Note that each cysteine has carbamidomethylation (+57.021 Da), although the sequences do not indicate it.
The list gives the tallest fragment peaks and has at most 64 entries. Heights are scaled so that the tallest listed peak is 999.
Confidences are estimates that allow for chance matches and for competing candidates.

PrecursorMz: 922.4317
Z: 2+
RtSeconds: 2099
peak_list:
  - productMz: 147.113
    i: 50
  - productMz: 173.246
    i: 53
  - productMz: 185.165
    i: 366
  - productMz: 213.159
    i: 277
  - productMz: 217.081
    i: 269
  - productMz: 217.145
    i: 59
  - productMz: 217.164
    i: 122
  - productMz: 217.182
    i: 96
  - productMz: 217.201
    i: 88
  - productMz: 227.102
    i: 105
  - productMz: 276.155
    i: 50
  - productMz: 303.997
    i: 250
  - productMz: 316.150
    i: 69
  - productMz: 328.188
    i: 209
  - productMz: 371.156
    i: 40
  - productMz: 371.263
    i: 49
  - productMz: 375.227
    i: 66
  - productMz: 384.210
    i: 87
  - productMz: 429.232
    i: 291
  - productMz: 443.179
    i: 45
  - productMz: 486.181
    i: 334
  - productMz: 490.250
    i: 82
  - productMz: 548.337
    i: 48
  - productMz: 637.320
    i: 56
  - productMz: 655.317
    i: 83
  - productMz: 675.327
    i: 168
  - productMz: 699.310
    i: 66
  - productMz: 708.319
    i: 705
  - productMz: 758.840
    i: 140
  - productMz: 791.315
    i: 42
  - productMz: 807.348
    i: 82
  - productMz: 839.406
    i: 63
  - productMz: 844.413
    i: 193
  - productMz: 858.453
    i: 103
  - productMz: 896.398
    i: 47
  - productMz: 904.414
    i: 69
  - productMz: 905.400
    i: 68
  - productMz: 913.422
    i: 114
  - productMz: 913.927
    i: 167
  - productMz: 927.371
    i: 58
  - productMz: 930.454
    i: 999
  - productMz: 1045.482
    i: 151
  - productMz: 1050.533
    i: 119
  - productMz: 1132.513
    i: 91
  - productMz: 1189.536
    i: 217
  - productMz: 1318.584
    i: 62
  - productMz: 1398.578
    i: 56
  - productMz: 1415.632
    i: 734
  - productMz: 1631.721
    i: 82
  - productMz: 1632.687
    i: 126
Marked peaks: 147.113: y1, 185.165: a2, 213.159: b2, 217.081: DT internal, 227.102: PE internal, 276.155: y2, 316.150: VDT internal, 328.188: b3, 371.156: PEGS internal, 375.227: y3, 429.232: b4, 443.179: DTPE internal, 486.181: PEGSD internal, 490.250: y4, 637.320: b6-H2O, 675.327: y6, 699.310: y14-H2O++, 708.319: y14++, 758.840: y15++, 807.348: y16-H2O++, 896.398: b9-H2O, 913.422: precursor-H2O++, 913.927: precursor-NH3++, 930.454: y9, 1045.482: y10, 1132.513: y11, 1189.536: y12, 1318.584: y13, 1415.632: y14, 1631.721: y16
Hits:
1) LVDTPEGSDPSAGQDVEK (firm)
PTMs: none | Molecular formula: C76H122N20O33 | Calculated mass: 1842.8483 Da | Mass error: +0.3 ppm | Intensity explained: 77% | Species: Bos taurus | Residues the ladder does not order: L1-V2, P10-A12, G13-Q14

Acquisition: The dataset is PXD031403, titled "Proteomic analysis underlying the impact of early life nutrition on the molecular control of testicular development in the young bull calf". Sample origin: Bos taurus. The protease used was trypsin. The spectra come from Q Exactive, and fragmentation was by HCD.